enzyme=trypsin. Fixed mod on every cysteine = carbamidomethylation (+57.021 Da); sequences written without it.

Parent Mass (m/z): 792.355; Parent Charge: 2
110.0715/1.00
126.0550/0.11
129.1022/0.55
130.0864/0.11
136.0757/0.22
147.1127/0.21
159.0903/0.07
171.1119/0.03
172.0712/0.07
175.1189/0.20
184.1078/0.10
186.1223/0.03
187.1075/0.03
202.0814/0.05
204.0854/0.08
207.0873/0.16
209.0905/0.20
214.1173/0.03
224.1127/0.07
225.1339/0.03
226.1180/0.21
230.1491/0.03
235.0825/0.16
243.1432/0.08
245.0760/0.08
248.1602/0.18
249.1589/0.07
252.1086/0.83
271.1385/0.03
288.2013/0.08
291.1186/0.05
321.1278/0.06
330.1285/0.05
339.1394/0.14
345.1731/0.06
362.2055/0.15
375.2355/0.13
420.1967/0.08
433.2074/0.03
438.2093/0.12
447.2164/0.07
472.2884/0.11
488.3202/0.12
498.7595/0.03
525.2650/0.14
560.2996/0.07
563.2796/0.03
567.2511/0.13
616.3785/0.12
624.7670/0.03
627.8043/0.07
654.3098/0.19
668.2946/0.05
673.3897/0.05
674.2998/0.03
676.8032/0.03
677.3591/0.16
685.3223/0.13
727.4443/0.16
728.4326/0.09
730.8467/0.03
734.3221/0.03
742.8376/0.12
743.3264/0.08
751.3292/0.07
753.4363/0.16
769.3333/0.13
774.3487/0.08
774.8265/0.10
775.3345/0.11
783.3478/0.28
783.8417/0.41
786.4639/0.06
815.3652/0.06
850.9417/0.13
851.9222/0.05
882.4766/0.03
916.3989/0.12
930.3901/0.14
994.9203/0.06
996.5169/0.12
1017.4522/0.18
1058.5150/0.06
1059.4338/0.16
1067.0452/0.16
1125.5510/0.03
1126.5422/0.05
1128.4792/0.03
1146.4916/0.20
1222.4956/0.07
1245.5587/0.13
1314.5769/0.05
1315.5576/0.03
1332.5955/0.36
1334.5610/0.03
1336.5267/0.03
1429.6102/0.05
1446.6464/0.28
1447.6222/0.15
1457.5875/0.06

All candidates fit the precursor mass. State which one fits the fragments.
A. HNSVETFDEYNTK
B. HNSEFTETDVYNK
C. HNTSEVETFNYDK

Candidate A, HNSVETFDEYNTK. b and y ion matches: 22 for A, 6 for B and 6 for C.

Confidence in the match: firm
Marked peaks:
110.0715: imm H
129.1022: y1-H2O
130.0864: y1-NH3
136.0757: imm Y
147.1127: y1
187.1075: internal-SV
202.0814: internal-NS
224.1127: a2
230.1491: y2-H2O
235.0825: b2-NH3
245.0760: internal-DE
248.1602: y2
252.1086: b2
321.1278: b3-H2O
339.1394: b3
345.1731: y3-NH3
362.2055: y3
420.1967: b4-H2O
438.2093: b4
525.2650: y4
567.2511: b5
654.3098: y5
668.2946: b6
751.3292: y6-H2O
769.3333: y6
783.3478: p-H2O^2
783.8417: p-NH3^2
815.3652: b7
916.3989: y7
930.3901: b8
1017.4522: y8
1059.4338: b9
1128.4792: y9-H2O
1146.4916: y9
1222.4956: b10
1245.5587: y10
1314.5769: y11-H2O
1315.5576: y11-NH3
1332.5955: y11
1336.5267: b11
1429.6102: y12-NH3
1446.6464: y12